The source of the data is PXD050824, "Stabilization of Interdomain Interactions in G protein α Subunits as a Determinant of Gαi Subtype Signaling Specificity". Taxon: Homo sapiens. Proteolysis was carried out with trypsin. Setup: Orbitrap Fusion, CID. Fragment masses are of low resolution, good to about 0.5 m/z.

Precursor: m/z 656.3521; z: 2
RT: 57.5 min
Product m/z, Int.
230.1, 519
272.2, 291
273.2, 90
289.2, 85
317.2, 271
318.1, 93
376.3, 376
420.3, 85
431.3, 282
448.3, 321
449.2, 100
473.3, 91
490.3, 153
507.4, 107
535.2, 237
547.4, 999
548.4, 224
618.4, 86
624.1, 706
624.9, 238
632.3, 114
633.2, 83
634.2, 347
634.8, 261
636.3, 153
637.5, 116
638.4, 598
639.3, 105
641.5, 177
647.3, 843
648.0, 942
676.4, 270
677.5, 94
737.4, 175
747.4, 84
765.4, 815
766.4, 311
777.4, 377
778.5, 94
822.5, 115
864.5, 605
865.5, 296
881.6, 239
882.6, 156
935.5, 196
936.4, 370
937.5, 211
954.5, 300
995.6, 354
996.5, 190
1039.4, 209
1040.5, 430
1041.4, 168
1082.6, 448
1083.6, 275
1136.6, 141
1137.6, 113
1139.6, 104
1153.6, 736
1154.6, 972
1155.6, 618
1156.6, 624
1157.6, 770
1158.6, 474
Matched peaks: 289.2 a1+, 317.2 b1+, 376.3 y1+, 420.3 a2+, 448.3 b2+, 449.2 b2+ isotope, 473.3 y2-NH3+, 490.3 y2+, 507.4 a3+, 535.2 b3+, 547.4 y3+, 548.4 y3+ isotope, 618.4 b4-H2O+, 636.3 b4+, 647.3 precursor-H2O++, 676.4 y4+, 677.5 y4+ isotope, 737.4 a5+, 747.4 b5-H2O+, 765.4 b5+, 766.4 b5+ isotope, 777.4 y5+, 778.5 y5+ isotope, 822.5 b6+, 864.5 y6+, 865.5 y6+ isotope, 936.4 b7+, 937.5 b7+ isotope, 995.6 y7+, 996.5 y7+ isotope
Best hit: [+229.1629]-SMSTEGNK[+229.1629]
Estimated confidence: 99%
Other possibilities: none
PTMs: a TMT 6/10/11-plex tag on the N-terminus and a TMT 6/10/11-plex tag on K8 | Formula: C48[13C]8H96N12[15N]2O19S | Calculated monoisotopic mass: 1310.6906 Da | Share of listed intensity explained: 42% | Protein match: Partitioning defective 3 homolog (PARD3, Q8TEW0) | Residues: 665-672 | Precursor neutral mass: 1310.690 Da | Order not shown by the fragments: none